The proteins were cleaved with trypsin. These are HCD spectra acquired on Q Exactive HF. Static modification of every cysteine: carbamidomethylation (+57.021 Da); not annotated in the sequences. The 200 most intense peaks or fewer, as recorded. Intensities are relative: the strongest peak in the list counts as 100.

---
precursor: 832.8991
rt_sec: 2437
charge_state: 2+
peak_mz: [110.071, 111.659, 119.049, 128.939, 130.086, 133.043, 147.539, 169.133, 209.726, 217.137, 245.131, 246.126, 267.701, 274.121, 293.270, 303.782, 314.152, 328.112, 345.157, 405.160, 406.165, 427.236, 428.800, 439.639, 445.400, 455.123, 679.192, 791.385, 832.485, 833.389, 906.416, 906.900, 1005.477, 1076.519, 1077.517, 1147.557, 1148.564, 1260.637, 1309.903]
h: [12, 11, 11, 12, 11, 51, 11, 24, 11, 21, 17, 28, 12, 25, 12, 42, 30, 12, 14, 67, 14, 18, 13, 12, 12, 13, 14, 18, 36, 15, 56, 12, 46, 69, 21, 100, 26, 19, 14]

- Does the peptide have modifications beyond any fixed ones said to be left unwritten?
  The answer is no.

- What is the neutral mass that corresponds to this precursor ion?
  1663.784 Da, obtained as 2 × (m/z − 1.00728).

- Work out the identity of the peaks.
  791.385 y7, 906.416 y8, 1005.477 y9, 1076.519 y10, 1147.557 y11, 1260.637 y12, 245.131 b2, 405.160 b3, 130.086 y1-NH3, 217.137 a2, 246.126 int. CI-CO, 274.121 int. CI, 345.157 int. CIA, 133.043 imm. C(cam), 406.165 b3 13C, 1077.517 y10 13C, 1148.564 y11 13C

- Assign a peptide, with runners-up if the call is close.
  LMCIAAVDSNSQEVK
Conf.: very strong, 99%

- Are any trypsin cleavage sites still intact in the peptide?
  No missed cleavages.

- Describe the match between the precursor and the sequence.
  Error -4.4 ppm vs. calculated m/z 832.9027.

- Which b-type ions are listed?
  b2 and b3.